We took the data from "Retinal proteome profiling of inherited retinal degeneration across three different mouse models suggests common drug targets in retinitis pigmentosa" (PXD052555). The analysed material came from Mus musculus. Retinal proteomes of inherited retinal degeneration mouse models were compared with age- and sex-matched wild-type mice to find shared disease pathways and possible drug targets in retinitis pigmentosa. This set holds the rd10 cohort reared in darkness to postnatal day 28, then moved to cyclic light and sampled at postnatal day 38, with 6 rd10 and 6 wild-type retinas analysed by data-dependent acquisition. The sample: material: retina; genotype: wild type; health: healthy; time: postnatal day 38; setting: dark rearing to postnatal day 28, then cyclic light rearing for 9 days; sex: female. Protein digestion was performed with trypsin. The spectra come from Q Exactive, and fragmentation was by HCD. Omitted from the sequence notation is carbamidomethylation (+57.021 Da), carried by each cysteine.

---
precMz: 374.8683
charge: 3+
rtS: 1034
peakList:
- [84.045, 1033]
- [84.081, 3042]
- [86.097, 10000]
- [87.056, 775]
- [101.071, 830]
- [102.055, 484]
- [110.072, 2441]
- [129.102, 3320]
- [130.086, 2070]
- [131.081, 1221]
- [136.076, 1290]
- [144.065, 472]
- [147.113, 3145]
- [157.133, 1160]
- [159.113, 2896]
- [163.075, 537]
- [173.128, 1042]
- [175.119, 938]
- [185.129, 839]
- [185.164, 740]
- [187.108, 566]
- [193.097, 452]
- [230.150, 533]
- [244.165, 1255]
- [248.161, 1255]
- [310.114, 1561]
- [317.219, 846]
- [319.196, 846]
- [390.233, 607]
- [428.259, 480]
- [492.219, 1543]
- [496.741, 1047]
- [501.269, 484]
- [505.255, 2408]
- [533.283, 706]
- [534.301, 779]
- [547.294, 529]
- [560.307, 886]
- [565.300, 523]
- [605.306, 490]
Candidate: LGRYDQAATK
How sure: near certain, 99%
Not ruled out: none
Formula: C48H79N15O16; Calculated monoisotopic mass: 1121.5829 Da; Matched intensity: 62%; Bond coverage: 6 of 9; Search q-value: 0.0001; Measured neutral mass: 1121.583 Da; Residues the ladder does not order: G2-D5
Assigned peaks:
| m/z | ion |
|---|---|
| 84.05 | imm. Q-NH3 |
| 84.08 | imm. K-NH3 |
| 86.10 | imm. L/I |
| 101.07 | imm. Q |
| 129.10 | y(1)-H2O |
| 130.09 | y(1)-NH3 |
| 136.08 | imm. Y |
| 147.11 | y(1) |
| 187.11 | y(4)-NH3²⁺ |
| 230.15 | y(2)-H2O |
| 248.16 | y(2) |
| 319.20 | y(3) |
| 390.23 | y(4) |
| 492.22 | internal GRYD |
| 496.74 | y(9)-NH3²⁺ |
| 501.27 | y(5)-NH3 |
| 505.26 | y(9)²⁺ |
| 605.31 | b(5) |